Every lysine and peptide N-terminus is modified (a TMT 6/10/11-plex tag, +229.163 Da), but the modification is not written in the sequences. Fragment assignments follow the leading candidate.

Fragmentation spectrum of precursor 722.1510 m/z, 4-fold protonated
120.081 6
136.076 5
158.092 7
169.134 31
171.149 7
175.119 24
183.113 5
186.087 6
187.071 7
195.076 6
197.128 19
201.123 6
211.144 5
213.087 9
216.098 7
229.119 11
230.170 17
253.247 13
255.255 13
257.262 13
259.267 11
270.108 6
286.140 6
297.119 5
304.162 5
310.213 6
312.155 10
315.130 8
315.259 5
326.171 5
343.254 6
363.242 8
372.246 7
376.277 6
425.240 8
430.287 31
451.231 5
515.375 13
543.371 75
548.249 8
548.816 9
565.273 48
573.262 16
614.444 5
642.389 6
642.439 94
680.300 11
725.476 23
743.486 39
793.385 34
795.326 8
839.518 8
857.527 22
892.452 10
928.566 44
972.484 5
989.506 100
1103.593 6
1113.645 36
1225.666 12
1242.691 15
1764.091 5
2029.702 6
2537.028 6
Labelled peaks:
175.119 y1 +R
304.162 y2 +E
451.231 y3 +F
565.273 y4 +N
680.300 y5 +D
793.385 y6 +L
892.452 y7 +V
989.506 y8 +P
343.254 b1 +L
430.287 b2 +S
543.371 b3 +L
642.439 b4 +V
743.486 b5 +T
857.527 b6 +N
928.566 b7 +A
1113.645 b9 +QG
1242.691 b10 +E
158.092 y1-NH3
548.249 y4-NH3
972.484 y8-NH3
725.476 b5-H2O
839.518 b6-H2O
1225.666 b10-NH3
315.259 a1
515.375 a3
614.444 a4
169.134 internal PV-CO
183.113 internal SL-H2O
186.087 internal NA
187.071 internal GE
197.128 internal PV
201.123 internal SL
211.144 internal LP
216.098 internal TN
229.119 internal EV
286.140 internal GEV
297.119 internal QGE-H2O
310.213 internal LPV
315.130 internal QGE
425.240 internal PVLD
120.081 imm F
230.170 cleaved tag
First choice: LSLVTNAQGEVVETLLPVLDNFER
Certainty: 99%
Elemental formula: C126[13C]4H214N31[15N]O41 | Monoisotopic mass: 2884.5749 Da | Precursor error: +0.0 ppm | Matched intensity: 82% | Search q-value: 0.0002 | Protein: GrpE protein homolog (KIW84_032845, A0A9D4XVC0) | Protein positions: 182-205 | Protein's organism: Pisum sativum

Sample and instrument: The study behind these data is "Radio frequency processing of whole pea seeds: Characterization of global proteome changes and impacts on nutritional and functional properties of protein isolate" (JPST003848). organism=Lathyrus oleraceus subsp. oleraceus. Sample conditions: material: seed protein isolate. The proteins were cleaved with trypsin. These spectra were measured on Q Exactive.